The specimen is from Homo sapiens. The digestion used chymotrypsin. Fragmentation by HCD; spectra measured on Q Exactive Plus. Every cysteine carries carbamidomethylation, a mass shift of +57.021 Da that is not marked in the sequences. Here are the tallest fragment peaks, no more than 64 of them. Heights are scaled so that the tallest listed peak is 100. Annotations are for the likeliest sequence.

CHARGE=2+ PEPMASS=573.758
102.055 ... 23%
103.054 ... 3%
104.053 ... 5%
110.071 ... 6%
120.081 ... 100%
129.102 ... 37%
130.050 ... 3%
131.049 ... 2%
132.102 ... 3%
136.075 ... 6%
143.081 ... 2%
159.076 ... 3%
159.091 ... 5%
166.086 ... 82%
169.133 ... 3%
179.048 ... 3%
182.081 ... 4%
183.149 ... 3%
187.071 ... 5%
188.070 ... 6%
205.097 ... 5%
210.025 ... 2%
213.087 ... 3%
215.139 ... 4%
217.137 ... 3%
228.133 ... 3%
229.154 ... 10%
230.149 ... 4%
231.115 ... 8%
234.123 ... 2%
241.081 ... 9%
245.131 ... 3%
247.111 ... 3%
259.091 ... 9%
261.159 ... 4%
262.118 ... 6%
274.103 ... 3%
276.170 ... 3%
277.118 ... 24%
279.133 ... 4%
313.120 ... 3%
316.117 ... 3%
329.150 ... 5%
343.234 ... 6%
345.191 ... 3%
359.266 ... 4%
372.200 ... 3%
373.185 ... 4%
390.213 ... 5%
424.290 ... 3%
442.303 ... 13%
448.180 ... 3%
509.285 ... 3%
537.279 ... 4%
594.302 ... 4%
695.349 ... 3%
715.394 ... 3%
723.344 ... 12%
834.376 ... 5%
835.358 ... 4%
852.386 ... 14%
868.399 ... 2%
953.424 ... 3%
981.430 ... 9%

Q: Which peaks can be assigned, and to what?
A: 166.09 (y1 +F), 276.17 (b2 +KF), 390.21 (b3 +N), 537.28 (b4 +F), 594.30 (b5 +G), 723.34 (b6 +E), 852.39 (b7 +E), 981.43 (b8 +E), 277.12 (y2-H2O), 372.20 (b3-H2O), 373.19 (b3-NH3), 834.38 (b7-H2O), 835.36 (b7-NH3), 509.29 (a4), 695.35 (a6), 159.08 (internal-GE-CO), 187.07 (internal-GE), 205.10 (internal-FG), 234.12 (internal-FN-CO), 241.08 (internal-EE-H2O), 259.09 (internal-EE), 262.12 (internal-FN), 448.18 (internal-NFGE), 102.06 (Imm-E), 120.08 (Imm-F)

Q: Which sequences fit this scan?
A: KFNFGEEEF
How sure: confident

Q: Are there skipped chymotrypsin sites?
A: No cut occurred after F2 and F4, so the count is 2.